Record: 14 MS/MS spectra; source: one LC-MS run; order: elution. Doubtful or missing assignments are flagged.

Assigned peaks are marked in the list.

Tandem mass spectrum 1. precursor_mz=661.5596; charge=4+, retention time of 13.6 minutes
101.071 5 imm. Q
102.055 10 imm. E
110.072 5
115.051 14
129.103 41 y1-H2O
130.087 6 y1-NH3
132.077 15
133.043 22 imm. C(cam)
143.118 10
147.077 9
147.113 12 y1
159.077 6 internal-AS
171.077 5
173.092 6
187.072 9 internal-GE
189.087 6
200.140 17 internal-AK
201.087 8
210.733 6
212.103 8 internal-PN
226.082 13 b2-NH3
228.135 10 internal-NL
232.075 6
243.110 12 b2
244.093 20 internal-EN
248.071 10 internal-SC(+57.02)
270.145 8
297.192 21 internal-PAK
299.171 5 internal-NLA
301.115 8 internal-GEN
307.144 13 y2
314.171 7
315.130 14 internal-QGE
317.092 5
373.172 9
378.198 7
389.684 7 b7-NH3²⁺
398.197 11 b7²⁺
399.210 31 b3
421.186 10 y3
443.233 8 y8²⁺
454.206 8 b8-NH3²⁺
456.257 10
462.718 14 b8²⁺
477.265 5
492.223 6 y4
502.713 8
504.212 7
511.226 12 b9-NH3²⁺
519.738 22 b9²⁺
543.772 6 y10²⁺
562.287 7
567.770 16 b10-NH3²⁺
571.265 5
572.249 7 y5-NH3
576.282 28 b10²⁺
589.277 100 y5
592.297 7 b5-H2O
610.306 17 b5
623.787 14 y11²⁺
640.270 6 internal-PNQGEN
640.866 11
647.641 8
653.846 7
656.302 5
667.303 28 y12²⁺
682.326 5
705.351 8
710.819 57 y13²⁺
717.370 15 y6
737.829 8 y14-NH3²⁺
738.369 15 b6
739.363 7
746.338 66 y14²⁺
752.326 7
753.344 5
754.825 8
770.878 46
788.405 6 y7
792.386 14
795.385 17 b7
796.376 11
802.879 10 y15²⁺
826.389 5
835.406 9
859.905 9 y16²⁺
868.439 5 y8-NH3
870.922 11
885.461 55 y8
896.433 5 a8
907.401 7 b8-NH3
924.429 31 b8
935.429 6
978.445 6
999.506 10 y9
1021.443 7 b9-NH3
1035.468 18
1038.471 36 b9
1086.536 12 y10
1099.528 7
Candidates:
1. NQRPNQGENLASSC(+57.02)SNPAKPANC(+57.02)K isolated at M+1 (very strong, 99%)

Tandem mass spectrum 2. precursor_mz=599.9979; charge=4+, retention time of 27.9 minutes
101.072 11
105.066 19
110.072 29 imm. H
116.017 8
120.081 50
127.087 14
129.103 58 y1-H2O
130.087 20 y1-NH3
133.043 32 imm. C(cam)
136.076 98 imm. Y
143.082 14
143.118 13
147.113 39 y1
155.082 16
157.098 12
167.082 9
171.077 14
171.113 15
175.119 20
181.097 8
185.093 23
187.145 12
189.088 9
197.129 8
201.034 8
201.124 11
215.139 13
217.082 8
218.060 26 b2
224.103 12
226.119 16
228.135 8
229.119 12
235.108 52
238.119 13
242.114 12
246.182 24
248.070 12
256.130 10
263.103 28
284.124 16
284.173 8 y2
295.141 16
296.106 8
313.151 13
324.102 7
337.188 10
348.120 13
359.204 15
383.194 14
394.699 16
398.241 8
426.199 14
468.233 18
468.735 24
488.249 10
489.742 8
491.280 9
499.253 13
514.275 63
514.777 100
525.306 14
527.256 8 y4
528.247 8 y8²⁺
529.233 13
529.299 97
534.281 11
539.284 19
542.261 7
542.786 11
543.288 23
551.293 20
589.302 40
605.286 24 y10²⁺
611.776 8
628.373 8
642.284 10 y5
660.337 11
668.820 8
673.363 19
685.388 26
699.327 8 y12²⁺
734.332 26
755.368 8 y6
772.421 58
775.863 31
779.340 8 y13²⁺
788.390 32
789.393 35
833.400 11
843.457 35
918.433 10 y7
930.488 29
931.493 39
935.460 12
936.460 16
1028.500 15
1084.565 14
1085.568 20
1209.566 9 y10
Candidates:
1. GC(+57.02)VEAC(+57.02)YC(+57.02)STPGHYLN(+0.98)NEHK (strong, 90%)
2. GC(+57.02)VEAC(+57.02)YC(+57.02)STPGHYLNN(+0.98)EHK (very weak, 5%)
The doubt is over which residue is modified.

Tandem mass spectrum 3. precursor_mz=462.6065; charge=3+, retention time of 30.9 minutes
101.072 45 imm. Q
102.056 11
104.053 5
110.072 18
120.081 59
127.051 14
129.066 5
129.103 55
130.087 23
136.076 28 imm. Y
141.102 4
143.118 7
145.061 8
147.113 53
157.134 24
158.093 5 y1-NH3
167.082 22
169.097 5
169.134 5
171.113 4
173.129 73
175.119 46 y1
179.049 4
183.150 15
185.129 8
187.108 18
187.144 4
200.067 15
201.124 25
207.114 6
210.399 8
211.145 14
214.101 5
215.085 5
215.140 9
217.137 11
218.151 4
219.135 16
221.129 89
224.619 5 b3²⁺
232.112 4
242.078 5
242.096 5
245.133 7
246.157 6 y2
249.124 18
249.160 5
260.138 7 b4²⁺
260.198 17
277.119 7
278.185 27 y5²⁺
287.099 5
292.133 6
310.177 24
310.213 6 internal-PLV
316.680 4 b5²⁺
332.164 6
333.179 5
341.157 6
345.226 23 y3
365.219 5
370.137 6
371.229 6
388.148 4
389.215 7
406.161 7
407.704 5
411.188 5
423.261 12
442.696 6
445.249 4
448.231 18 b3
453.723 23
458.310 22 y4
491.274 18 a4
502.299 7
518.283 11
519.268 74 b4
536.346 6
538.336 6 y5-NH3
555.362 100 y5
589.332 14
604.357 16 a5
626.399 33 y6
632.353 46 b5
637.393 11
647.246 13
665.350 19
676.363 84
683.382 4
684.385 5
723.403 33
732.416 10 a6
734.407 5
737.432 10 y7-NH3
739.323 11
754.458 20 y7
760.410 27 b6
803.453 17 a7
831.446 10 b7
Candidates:
1. RYQALQAPLVAR (very strong, 99%)

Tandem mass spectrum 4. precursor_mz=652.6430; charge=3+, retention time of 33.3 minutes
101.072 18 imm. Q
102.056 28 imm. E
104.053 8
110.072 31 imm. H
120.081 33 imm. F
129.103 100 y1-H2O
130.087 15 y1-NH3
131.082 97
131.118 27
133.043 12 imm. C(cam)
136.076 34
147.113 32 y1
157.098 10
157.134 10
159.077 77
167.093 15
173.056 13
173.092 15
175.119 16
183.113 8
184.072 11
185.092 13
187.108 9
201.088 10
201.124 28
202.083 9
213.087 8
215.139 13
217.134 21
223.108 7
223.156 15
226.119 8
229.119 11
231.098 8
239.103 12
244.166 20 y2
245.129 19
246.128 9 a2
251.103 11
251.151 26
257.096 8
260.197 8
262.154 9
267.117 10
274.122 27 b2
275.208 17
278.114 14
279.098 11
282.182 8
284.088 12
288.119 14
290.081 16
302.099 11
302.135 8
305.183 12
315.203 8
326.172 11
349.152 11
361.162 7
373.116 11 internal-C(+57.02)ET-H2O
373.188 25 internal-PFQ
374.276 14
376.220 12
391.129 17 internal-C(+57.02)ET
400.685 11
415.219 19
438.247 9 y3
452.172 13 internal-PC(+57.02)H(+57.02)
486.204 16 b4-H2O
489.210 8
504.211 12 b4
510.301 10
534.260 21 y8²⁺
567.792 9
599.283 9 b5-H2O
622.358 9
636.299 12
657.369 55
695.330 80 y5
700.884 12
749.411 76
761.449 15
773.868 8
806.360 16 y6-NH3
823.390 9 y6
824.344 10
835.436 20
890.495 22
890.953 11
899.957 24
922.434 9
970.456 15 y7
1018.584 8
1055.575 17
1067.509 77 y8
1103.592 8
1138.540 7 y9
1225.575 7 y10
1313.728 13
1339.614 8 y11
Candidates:
1. IC(+57.02)ETINSAPFQPC(+57.02)H(+57.02)PK (strong, 90%)

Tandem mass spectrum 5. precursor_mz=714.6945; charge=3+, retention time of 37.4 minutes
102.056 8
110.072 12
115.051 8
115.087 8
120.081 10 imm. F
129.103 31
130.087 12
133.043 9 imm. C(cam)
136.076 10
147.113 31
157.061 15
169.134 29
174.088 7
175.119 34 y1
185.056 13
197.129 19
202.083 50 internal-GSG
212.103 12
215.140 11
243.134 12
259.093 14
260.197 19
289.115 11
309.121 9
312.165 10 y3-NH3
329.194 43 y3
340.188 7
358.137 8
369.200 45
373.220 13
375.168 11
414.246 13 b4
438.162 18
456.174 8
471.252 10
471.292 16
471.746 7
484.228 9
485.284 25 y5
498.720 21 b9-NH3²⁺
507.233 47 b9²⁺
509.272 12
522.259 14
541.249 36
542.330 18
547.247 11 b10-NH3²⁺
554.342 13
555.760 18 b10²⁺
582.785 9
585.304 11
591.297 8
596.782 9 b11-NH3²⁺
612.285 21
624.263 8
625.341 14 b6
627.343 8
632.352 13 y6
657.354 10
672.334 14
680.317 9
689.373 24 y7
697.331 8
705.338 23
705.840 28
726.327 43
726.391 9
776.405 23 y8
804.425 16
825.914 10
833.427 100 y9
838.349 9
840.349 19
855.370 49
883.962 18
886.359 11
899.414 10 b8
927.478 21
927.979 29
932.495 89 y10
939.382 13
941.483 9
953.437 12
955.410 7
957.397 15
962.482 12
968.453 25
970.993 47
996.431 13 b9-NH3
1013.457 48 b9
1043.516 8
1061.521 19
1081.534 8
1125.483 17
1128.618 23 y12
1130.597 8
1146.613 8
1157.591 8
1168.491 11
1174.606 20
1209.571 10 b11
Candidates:
1. IRGSPNC(+57.02)NNPVVGSGFGVPGR isolated at M+1 (very strong, 99%)

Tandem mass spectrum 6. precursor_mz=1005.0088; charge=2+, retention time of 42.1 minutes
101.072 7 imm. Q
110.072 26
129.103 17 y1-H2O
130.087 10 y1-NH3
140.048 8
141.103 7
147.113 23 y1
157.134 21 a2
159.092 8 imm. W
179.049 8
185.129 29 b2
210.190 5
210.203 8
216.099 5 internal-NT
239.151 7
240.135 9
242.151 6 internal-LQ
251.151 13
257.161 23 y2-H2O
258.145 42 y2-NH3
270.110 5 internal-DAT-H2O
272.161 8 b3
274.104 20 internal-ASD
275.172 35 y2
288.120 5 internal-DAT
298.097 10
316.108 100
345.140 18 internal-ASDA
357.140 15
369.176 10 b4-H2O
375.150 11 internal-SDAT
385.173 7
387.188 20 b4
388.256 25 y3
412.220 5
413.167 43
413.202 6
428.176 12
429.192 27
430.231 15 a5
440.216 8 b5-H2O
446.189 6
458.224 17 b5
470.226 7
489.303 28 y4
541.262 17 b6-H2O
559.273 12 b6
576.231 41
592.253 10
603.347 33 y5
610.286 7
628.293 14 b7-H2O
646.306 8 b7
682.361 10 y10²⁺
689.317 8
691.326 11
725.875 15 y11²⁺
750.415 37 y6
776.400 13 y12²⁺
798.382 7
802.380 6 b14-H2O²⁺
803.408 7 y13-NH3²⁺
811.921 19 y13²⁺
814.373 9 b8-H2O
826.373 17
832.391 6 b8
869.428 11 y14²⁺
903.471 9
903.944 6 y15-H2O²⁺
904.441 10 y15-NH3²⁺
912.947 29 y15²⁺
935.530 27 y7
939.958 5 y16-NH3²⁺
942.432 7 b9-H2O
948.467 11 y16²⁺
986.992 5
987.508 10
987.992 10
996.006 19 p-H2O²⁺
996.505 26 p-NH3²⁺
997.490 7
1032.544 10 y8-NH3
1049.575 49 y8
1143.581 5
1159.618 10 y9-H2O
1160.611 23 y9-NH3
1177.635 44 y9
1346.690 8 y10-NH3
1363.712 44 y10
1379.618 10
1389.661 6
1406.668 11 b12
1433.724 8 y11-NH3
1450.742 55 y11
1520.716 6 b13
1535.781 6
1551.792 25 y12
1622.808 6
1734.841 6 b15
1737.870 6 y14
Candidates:
1. LASDATSWQNK(+57.02)FNTLQK (strong, 90%)

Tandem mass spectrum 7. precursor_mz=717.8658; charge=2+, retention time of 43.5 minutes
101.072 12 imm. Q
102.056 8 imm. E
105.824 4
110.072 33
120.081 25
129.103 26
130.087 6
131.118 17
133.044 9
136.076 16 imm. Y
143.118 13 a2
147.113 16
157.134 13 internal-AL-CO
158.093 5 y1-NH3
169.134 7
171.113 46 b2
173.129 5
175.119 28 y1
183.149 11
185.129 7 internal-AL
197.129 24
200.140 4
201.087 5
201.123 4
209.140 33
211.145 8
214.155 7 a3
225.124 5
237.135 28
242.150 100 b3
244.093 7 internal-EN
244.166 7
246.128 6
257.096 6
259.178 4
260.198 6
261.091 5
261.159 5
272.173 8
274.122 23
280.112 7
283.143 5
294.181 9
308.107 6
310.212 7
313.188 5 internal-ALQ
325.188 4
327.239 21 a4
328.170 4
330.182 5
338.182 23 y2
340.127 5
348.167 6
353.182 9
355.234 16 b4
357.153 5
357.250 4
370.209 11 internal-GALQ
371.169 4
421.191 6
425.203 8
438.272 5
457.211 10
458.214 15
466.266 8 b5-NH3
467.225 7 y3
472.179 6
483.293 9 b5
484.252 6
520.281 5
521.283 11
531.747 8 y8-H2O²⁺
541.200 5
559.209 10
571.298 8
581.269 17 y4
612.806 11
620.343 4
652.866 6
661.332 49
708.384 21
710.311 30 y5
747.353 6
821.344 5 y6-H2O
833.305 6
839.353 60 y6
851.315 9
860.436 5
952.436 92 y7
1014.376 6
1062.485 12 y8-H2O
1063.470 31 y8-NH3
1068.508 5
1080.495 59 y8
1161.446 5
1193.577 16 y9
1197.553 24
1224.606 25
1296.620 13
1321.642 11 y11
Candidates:
1. LGALQLEENEYR (very strong, 99%)

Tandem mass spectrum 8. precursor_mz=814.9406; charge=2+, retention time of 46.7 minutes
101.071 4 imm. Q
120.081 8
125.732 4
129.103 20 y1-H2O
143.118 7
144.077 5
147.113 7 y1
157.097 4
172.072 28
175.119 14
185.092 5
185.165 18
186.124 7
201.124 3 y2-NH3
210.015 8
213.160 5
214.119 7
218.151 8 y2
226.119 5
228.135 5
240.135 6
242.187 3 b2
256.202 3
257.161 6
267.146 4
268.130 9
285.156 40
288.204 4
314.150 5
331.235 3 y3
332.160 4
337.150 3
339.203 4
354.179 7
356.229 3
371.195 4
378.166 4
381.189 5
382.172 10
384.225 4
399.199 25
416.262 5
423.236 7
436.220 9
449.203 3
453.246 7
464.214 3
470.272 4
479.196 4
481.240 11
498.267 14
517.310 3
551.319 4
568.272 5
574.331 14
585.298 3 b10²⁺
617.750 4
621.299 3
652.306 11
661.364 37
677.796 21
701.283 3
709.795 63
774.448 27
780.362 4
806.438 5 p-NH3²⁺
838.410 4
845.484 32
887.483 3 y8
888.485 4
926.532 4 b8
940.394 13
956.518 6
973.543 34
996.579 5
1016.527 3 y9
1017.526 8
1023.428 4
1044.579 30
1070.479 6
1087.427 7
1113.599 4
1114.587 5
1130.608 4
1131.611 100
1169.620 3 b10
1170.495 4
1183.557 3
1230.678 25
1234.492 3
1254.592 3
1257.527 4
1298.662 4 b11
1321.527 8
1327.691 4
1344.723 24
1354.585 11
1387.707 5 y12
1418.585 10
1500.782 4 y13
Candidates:
1. KLEQ(+0.98)IEALQDEIAK (very weak, 30%)
2. KLEQIEALQ(+0.98)DEIAK (very weak, 20%)
The doubt is over which residue is modified.

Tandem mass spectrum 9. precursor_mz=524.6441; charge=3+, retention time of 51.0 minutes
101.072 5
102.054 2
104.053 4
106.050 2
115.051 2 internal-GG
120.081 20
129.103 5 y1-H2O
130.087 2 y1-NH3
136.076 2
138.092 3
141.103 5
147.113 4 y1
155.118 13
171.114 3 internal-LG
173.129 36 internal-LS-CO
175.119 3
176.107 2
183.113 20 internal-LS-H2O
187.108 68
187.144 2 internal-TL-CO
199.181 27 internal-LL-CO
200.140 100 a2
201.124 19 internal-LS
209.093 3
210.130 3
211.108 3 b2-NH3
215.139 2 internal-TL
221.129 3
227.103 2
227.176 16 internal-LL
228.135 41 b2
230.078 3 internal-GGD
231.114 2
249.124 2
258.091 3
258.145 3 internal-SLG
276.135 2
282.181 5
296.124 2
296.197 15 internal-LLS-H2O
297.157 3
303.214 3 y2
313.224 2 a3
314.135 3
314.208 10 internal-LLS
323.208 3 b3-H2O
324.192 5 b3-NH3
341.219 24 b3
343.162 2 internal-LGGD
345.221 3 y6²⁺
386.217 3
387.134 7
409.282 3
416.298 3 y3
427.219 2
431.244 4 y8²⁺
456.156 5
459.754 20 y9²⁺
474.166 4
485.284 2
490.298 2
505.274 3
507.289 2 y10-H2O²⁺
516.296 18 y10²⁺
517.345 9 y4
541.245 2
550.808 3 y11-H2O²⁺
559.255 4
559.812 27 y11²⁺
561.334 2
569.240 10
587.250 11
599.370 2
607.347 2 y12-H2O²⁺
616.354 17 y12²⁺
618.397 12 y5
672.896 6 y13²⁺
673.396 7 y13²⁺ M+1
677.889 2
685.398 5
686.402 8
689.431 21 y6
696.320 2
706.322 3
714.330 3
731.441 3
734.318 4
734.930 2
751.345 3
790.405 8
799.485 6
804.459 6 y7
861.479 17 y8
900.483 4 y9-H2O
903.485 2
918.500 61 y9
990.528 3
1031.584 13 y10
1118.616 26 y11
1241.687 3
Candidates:
1. NLLLSLGGDATTLRK (very strong, 99%)

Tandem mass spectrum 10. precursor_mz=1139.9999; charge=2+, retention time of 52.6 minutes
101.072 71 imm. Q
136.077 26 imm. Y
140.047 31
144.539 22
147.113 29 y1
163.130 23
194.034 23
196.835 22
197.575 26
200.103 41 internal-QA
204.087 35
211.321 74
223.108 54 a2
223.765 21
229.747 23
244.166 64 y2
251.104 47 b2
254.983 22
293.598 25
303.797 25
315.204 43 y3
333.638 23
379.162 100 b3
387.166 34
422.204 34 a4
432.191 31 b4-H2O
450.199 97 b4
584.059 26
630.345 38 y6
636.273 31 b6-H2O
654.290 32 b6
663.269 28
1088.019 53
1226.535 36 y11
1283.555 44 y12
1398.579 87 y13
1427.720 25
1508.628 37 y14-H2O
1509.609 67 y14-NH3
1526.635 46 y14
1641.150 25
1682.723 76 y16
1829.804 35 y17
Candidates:
1. SYQAFGVQN(+0.98)GGDC(+57.02)YTSIDAPK (very strong, 99%)

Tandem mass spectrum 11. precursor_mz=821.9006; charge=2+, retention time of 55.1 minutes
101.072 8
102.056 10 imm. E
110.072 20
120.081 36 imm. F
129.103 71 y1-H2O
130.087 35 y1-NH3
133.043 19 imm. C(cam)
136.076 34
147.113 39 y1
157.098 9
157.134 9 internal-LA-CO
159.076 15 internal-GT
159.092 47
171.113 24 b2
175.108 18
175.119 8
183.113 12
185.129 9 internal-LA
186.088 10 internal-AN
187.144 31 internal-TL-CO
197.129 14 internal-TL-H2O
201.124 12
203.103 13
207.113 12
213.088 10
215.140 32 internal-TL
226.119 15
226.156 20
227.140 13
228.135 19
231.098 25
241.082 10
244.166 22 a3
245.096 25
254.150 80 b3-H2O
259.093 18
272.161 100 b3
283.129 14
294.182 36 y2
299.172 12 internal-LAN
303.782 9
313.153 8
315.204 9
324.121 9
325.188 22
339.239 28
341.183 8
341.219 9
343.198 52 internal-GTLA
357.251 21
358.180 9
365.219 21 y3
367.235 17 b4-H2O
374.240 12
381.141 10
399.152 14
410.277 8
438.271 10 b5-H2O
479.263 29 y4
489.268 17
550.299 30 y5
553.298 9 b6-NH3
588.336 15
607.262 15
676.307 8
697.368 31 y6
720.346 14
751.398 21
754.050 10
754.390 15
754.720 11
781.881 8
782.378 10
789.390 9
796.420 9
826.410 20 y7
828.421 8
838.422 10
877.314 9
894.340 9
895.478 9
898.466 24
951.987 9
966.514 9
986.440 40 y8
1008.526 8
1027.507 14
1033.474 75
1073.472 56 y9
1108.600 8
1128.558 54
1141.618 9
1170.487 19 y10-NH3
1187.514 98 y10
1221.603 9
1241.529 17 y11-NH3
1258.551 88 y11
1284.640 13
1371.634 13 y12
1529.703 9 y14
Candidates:
1. IGTLANSC(+57.02)EFANAFK (very strong, 99%)

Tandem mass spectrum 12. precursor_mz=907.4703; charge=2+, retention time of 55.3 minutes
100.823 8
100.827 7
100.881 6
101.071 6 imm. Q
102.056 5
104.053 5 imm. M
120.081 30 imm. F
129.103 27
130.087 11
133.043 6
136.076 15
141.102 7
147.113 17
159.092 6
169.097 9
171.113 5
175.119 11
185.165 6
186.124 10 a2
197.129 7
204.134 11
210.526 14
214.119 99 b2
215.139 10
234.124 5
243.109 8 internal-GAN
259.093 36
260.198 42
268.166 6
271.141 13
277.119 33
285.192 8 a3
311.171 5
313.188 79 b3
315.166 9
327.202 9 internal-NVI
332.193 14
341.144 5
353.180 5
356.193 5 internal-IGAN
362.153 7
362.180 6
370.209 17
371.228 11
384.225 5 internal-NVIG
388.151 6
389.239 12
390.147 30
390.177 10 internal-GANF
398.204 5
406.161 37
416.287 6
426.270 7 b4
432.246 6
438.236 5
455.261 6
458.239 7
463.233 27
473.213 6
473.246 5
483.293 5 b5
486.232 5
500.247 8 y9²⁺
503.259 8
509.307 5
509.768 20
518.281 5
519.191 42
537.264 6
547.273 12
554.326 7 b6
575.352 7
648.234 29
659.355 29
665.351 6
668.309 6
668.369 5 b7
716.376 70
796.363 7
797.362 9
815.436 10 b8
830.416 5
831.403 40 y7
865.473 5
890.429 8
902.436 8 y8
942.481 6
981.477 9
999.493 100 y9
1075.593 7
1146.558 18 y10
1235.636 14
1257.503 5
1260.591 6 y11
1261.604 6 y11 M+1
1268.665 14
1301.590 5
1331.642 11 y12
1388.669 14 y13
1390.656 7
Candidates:
1. VNVIGANFPANGPVM(+15.99)QR(+14.02) (weak, 45%)
2. VNVIGANFPANGP(+15.99)VMQR(+14.02) (very weak, 5%)
The doubt is over which residue is modified.

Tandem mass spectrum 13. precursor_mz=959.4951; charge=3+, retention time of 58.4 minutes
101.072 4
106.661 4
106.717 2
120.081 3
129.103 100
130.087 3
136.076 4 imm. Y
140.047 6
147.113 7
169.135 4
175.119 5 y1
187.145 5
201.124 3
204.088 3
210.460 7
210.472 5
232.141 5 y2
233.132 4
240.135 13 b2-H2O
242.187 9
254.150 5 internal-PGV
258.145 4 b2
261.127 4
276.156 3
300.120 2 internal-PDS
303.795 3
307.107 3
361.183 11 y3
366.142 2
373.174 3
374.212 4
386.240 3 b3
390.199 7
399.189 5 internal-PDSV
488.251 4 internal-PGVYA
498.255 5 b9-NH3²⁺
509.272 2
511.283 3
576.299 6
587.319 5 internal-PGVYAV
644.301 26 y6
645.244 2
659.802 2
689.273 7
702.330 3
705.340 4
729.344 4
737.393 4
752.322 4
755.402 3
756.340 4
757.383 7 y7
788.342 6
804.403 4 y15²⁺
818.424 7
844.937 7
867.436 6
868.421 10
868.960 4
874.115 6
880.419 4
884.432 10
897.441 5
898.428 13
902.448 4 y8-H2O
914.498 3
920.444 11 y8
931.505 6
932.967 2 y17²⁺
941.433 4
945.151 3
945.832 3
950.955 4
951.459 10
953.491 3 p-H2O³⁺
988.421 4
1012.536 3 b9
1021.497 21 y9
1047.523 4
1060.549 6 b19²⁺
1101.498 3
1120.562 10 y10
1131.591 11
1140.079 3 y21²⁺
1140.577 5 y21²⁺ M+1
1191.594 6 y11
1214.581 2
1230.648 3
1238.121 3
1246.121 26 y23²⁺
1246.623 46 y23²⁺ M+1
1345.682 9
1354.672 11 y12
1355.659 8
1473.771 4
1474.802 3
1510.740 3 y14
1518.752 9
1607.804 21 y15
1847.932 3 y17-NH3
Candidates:
1. (+43.01)-TIKPDSVVEEKPGVYAVTYLPADEGR (strong, 85%)

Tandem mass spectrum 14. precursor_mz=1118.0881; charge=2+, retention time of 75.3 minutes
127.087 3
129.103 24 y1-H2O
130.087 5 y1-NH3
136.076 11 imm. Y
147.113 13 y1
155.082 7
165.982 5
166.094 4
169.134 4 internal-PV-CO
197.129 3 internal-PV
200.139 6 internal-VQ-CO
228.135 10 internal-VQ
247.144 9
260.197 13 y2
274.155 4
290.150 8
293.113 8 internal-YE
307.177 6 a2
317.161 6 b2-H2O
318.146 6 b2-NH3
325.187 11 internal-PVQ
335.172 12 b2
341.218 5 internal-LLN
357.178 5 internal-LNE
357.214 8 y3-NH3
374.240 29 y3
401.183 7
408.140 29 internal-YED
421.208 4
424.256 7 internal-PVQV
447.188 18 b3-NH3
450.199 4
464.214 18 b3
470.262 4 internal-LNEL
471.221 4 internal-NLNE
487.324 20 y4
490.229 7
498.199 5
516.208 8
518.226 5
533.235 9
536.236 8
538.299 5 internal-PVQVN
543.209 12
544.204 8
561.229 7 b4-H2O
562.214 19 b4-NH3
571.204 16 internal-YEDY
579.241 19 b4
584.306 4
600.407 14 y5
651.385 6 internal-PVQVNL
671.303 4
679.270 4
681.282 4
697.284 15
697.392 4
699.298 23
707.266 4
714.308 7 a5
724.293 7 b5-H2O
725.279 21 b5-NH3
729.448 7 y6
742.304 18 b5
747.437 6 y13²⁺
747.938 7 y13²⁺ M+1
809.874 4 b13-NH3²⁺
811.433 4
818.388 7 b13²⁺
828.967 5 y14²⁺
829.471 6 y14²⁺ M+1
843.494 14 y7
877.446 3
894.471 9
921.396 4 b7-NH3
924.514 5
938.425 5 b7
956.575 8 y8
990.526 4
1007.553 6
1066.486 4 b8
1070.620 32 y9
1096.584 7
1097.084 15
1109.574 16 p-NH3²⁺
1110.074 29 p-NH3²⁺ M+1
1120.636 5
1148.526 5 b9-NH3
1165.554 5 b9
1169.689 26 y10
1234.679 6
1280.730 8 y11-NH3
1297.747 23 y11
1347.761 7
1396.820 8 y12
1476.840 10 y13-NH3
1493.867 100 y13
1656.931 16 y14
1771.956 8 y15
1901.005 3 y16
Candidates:
1. (+43.01)-KYEDYPVQVNLNELLNIK (strong, 90%)

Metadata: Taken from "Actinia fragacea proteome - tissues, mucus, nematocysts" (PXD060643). Organism: Actinia fragacea. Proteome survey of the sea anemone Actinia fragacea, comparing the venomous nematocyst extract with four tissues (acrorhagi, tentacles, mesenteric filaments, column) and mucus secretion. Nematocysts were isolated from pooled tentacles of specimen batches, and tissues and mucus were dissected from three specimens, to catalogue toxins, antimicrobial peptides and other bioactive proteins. Experimental condition: extract: SDT buffer protein extract, trypsin digest. Digestion protease: trypsin. The mass spectrometer used was Q Exactive HF, with HCD as the fragmentation method.